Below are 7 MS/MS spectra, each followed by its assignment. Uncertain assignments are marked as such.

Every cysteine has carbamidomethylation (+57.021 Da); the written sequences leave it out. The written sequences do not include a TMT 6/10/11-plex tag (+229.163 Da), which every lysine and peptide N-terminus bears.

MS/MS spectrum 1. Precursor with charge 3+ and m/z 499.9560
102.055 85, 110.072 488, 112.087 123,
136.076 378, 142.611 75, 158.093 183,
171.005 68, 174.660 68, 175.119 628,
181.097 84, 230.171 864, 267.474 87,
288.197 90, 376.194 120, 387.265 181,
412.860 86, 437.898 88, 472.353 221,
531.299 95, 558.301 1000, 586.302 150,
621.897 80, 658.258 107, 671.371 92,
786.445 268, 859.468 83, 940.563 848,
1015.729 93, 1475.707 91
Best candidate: HKTDPSAAGR (about even)
Fragment annotation:
102.055 85 unknown, 110.072 488 Imm-H, 112.087 123 Imm-R-NH3,
136.076 378 unknown, 142.611 75 unknown, 158.093 183 y1-NH3,
171.005 68 unknown, 174.660 68 unknown, 175.119 628 y1,
181.097 84 unknown, 230.171 864 intact tag, 267.474 87 unknown,
288.197 90 unknown, 376.194 120 unknown, 387.265 181 unknown,
412.860 86 unknown, 437.898 88 unknown, 472.353 221 unknown,
531.299 95 unknown, 558.301 1000 y6, 586.302 150 unknown,
621.897 80 unknown, 658.258 107 unknown, 671.371 92 unknown,
786.445 268 unknown, 859.468 83 unknown, 940.563 848 b4,
1015.729 93 unknown, 1475.707 91 unknown

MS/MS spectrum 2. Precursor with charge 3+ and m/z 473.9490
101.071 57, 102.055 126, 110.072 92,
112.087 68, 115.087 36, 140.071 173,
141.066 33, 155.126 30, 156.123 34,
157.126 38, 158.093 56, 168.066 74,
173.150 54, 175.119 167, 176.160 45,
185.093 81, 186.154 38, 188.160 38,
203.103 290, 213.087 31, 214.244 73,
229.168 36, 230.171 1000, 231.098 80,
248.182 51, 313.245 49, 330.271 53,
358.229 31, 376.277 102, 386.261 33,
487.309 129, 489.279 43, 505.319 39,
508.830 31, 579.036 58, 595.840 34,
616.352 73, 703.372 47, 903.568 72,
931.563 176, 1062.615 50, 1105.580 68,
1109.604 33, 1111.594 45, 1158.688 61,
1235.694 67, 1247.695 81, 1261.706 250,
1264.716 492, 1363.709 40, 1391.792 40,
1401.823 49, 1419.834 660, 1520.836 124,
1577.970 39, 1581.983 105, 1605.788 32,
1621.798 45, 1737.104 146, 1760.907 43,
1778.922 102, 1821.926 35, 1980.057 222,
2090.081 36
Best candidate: QKSELNSR (highly likely)
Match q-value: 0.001
Fragment annotation:
101.071 57 Imm-Q, 102.055 126 Imm-E, 110.072 92 unknown,
112.087 68 Imm-R-NH3, 115.087 36 unknown, 140.071 173 unknown,
141.066 33 unknown, 155.126 30 unknown, 156.123 34 unknown,
157.126 38 unknown, 158.093 56 y1-NH3, 168.066 74 unknown,
173.150 54 unknown, 175.119 167 y1, 176.160 45 unknown,
185.093 81 unknown, 186.154 38 unknown, 188.160 38 unknown,
203.103 290 unknown, 213.087 31 unknown, 214.244 73 unknown,
229.168 36 unknown, 230.171 1000 intact tag, 231.098 80 unknown,
248.182 51 unknown, 313.245 49 unknown, 330.271 53 unknown,
358.229 31 b1, 376.277 102 unknown, 386.261 33 unknown,
487.309 129 unknown, 489.279 43 y4, 505.319 39 unknown,
508.830 31 unknown, 579.036 58 unknown, 595.840 34 unknown,
616.352 73 unknown, 703.372 47 unknown, 903.568 72 a4,
931.563 176 b4, 1062.615 50 y7, 1105.580 68 unknown,
1109.604 33 unknown, 1111.594 45 unknown, 1158.688 61 b6,
1235.694 67 unknown, 1247.695 81 unknown, 1261.706 250 unknown,
1264.716 492 unknown, 1363.709 40 unknown, 1391.792 40 unknown,
1401.823 49 unknown, 1419.834 660 precursor, 1520.836 124 unknown,
1577.970 39 unknown, 1581.983 105 unknown, 1605.788 32 unknown,
1621.798 45 unknown, 1737.104 146 unknown, 1760.907 43 unknown,
1778.922 102 unknown, 1821.926 35 unknown, 1980.057 222 unknown,
2090.081 36 unknown

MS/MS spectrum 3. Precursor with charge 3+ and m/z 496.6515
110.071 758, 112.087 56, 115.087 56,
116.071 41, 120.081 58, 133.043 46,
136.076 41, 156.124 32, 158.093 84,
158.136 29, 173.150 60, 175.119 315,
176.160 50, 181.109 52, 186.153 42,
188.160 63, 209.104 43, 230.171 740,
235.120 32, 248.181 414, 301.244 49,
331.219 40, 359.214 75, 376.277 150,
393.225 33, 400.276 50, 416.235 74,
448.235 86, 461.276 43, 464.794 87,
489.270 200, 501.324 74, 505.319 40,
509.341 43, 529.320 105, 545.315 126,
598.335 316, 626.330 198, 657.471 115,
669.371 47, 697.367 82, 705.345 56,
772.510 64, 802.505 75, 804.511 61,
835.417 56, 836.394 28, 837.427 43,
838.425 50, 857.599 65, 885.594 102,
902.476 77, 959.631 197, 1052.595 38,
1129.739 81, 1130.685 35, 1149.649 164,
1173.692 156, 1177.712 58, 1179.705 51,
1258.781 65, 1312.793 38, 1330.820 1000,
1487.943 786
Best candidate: EGLPKEK (highly likely)
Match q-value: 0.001
Fragment annotation:
110.071 758 unknown, 112.087 56 unknown, 115.087 56 unknown,
116.071 41 unknown, 120.081 58 unknown, 133.043 46 unknown,
136.076 41 unknown, 156.124 32 unknown, 158.093 84 unknown,
158.136 29 unknown, 173.150 60 unknown, 175.119 315 unknown,
176.160 50 unknown, 181.109 52 unknown, 186.153 42 unknown,
188.160 63 unknown, 209.104 43 unknown, 230.171 740 intact tag,
235.120 32 unknown, 248.181 414 unknown, 301.244 49 unknown,
331.219 40 a1, 359.214 75 b1, 376.277 150 y1,
393.225 33 unknown, 400.276 50 unknown, 416.235 74 b2,
448.235 86 unknown, 461.276 43 unknown, 464.794 87 unknown,
489.270 200 unknown, 501.324 74 a3, 505.319 40 y2,
509.341 43 unknown, 529.320 105 b3, 545.315 126 unknown,
598.335 316 unknown, 626.330 198 unknown, 657.471 115 unknown,
669.371 47 unknown, 697.367 82 unknown, 705.345 56 unknown,
772.510 64 unknown, 802.505 75 unknown, 804.511 61 unknown,
835.417 56 unknown, 836.394 28 unknown, 837.427 43 unknown,
838.425 50 unknown, 857.599 65 unknown, 885.594 102 unknown,
902.476 77 unknown, 959.631 197 y4, 1052.595 38 unknown,
1129.739 81 y6, 1130.685 35 unknown, 1149.649 164 unknown,
1173.692 156 unknown, 1177.712 58 unknown, 1179.705 51 unknown,
1258.781 65 unknown, 1312.793 38 unknown, 1330.820 1000 unknown,
1487.943 786 precursor

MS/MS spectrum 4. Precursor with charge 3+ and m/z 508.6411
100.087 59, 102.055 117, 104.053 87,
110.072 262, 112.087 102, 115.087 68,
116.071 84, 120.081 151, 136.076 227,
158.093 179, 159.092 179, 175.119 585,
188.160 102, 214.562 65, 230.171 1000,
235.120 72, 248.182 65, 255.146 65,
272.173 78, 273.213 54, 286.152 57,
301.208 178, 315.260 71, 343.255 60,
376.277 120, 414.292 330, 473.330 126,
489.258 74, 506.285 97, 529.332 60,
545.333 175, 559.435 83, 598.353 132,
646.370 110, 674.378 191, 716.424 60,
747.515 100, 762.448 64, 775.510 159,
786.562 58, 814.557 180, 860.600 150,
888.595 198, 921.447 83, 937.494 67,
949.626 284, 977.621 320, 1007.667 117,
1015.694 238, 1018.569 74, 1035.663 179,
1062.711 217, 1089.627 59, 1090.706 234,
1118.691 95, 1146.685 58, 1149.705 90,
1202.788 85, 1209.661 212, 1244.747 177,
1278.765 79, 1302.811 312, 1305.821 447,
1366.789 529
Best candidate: KSTLFWGAR (almost certain)
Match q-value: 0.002
Fragment annotation:
100.087 59 unknown, 102.055 117 unknown, 104.053 87 unknown,
110.072 262 unknown, 112.087 102 Imm-R-NH3, 115.087 68 unknown,
116.071 84 unknown, 120.081 151 Imm-F, 136.076 227 unknown,
158.093 179 y1-NH3, 159.092 179 Imm-W, 175.119 585 y1,
188.160 102 unknown, 214.562 65 unknown, 230.171 1000 intact tag,
235.120 72 unknown, 248.182 65 unknown, 255.146 65 unknown,
272.173 78 unknown, 273.213 54 unknown, 286.152 57 y3-NH3,
301.208 178 unknown, 315.260 71 unknown, 343.255 60 unknown,
376.277 120 unknown, 414.292 330 unknown, 473.330 126 unknown,
489.258 74 y4, 506.285 97 unknown, 529.332 60 unknown,
545.333 175 unknown, 559.435 83 a1, 598.353 132 unknown,
646.370 110 unknown, 674.378 191 unknown, 716.424 60 unknown,
747.515 100 a3, 762.448 64 unknown, 775.510 159 b3,
786.562 58 unknown, 814.557 180 unknown, 860.600 150 a4,
888.595 198 b4, 921.447 83 unknown, 937.494 67 y8,
949.626 284 unknown, 977.621 320 unknown, 1007.667 117 a5,
1015.694 238 unknown, 1018.569 74 unknown, 1035.663 179 b5,
1062.711 217 unknown, 1089.627 59 unknown, 1090.706 234 unknown,
1118.691 95 unknown, 1146.685 58 unknown, 1149.705 90 unknown,
1202.788 85 unknown, 1209.661 212 unknown, 1244.747 177 unknown,
1278.765 79 b7, 1302.811 312 unknown, 1305.821 447 unknown,
1366.789 529 unknown

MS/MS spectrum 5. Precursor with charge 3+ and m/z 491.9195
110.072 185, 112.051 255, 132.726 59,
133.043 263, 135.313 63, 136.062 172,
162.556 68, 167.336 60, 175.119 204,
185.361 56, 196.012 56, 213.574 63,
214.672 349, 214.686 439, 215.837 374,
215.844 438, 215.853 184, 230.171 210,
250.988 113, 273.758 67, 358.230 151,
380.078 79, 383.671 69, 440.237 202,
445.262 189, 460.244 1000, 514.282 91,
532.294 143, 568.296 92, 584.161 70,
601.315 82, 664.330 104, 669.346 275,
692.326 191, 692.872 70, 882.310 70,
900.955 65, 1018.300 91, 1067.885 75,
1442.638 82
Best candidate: QSSCLTQHQR (almost certain)
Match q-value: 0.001
Fragment annotation:
110.072 185 Imm-H, 112.051 255 unknown, 132.726 59 unknown,
133.043 263 Imm-C(cam), 135.313 63 unknown, 136.062 172 unknown,
162.556 68 unknown, 167.336 60 unknown, 175.119 204 y1,
185.361 56 unknown, 196.012 56 unknown, 213.574 63 unknown,
214.672 349 unknown, 214.686 439 unknown, 215.837 374 unknown,
215.844 438 unknown, 215.853 184 unknown, 230.171 210 intact tag,
250.988 113 unknown, 273.758 67 unknown, 358.230 151 b1,
380.078 79 unknown, 383.671 69 unknown, 440.237 202 y3,
445.262 189 b2, 460.244 1000 unknown, 514.282 91 b3-H2O,
532.294 143 b3, 568.296 92 y4, 584.161 70 unknown,
601.315 82 unknown, 664.330 104 a4, 669.346 275 y5,
692.326 191 b4, 692.872 70 unknown, 882.310 70 unknown,
900.955 65 unknown, 1018.300 91 unknown, 1067.885 75 unknown,
1442.638 82 unknown

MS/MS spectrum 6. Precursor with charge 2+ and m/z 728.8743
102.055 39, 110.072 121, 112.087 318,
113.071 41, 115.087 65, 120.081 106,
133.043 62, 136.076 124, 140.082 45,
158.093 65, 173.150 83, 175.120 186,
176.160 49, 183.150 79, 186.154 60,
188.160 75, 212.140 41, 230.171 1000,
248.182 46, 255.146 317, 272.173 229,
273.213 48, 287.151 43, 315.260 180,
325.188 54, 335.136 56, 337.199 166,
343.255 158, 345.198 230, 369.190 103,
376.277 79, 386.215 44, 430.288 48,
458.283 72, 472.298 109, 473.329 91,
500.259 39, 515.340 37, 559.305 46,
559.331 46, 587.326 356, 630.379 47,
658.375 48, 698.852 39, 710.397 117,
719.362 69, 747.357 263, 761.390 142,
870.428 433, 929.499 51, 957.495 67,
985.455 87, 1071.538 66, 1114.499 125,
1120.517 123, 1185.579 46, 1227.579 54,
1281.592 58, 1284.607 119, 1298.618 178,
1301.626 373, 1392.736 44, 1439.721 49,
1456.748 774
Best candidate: IEDCPINNPR (almost certain)
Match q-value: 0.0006
Fragment annotation:
102.055 39 Imm-E, 110.072 121 unknown, 112.087 318 Imm-R-NH3,
113.071 41 unknown, 115.087 65 unknown, 120.081 106 unknown,
133.043 62 Imm-C(cam), 136.076 124 unknown, 140.082 45 unknown,
158.093 65 y1-NH3, 173.150 83 unknown, 175.120 186 y1,
176.160 49 unknown, 183.150 79 unknown, 186.154 60 unknown,
188.160 75 unknown, 212.140 41 unknown, 230.171 1000 intact tag,
248.182 46 unknown, 255.146 317 y2-NH3, 272.173 229 y2,
273.213 48 unknown, 287.151 43 unknown, 315.260 180 a1,
325.188 54 internal-PIN, 335.136 56 unknown, 337.199 166 unknown,
343.255 158 b1, 345.198 230 unknown, 369.190 103 y3-NH3,
376.277 79 unknown, 386.215 44 y3, 430.288 48 unknown,
458.283 72 unknown, 472.298 109 b2, 473.329 91 unknown,
500.259 39 y4, 515.340 37 unknown, 559.305 46 unknown,
559.331 46 a3, 587.326 356 b3, 630.379 47 unknown,
658.375 48 unknown, 698.852 39 unknown, 710.397 117 y6,
719.362 69 a4, 747.357 263 b4, 761.390 142 unknown,
870.428 433 y7, 929.499 51 a6, 957.495 67 b6,
985.455 87 y8, 1071.538 66 b7, 1114.499 125 y9,
1120.517 123 unknown, 1185.579 46 b8, 1227.579 54 unknown,
1281.592 58 unknown, 1284.607 119 unknown, 1298.618 178 unknown,
1301.626 373 unknown, 1392.736 44 unknown, 1439.721 49 unknown,
1456.748 774 precursor

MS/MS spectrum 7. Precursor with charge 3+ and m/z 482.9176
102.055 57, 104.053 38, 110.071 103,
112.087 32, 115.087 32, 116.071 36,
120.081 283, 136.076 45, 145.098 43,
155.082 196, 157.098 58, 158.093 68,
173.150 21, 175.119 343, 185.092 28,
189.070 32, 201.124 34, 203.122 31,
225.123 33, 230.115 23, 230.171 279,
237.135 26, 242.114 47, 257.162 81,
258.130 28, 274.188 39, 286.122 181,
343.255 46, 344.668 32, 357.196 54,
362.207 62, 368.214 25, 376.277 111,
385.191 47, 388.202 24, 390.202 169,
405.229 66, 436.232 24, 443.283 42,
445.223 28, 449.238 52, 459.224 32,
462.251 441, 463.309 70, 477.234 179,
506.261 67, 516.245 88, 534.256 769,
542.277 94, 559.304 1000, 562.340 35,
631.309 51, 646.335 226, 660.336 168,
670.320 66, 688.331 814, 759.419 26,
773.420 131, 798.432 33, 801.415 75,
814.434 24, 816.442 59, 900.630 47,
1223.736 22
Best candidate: CSGPGLSPGMVR (almost certain)
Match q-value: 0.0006
Fragment annotation:
102.055 57 unknown, 104.053 38 Imm-M, 110.071 103 unknown,
112.087 32 Imm-R-NH3, 115.087 32 unknown, 116.071 36 unknown,
120.081 283 unknown, 136.076 45 unknown, 145.098 43 unknown,
155.082 196 internal-GP, 157.098 58 internal-SP-CO, 158.093 68 y1-NH3,
173.150 21 unknown, 175.119 343 y1, 185.092 28 internal-SP,
189.070 32 internal-GM, 201.124 34 internal-LS, 203.122 31 unknown,
225.123 33 unknown, 230.115 23 unknown, 230.171 279 intact tag,
237.135 26 unknown, 242.114 47 internal-SGP, 257.162 81 y2-NH3,
258.130 28 unknown, 274.188 39 y2, 286.122 181 internal-PGM,
343.255 46 unknown, 344.668 32 unknown, 357.196 54 unknown,
362.207 62 a1, 368.214 25 unknown, 376.277 111 unknown,
385.191 47 internal-PGMV, 388.202 24 y3-NH3, 390.202 169 b1,
405.229 66 y3, 436.232 24 unknown, 443.283 42 unknown,
445.223 28 y4-NH3, 449.238 52 a2, 459.224 32 b2-H2O,
462.251 441 y4, 463.309 70 unknown, 477.234 179 b2,
506.261 67 a3, 516.245 88 b3-H2O, 534.256 769 b3,
542.277 94 y5-NH3, 559.304 1000 y5, 562.340 35 unknown,
631.309 51 b4, 646.335 226 y6, 660.336 168 a5,
670.320 66 b5-H2O, 688.331 814 b5, 759.419 26 y7,
773.420 131 a6, 798.432 33 y8-H2O, 801.415 75 b6,
814.434 24 unknown, 816.442 59 y8, 900.630 47 unknown,
1223.736 22 unknown

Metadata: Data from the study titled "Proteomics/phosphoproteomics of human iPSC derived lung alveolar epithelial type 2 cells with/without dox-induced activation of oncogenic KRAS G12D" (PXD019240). Species sampled: Homo sapiens. Proteolytic enzyme: trypsin. MS instrument: Q Exactive HF-X. Processing: isotope clusters collapsed and converted to charge 1; other peaks left as measured.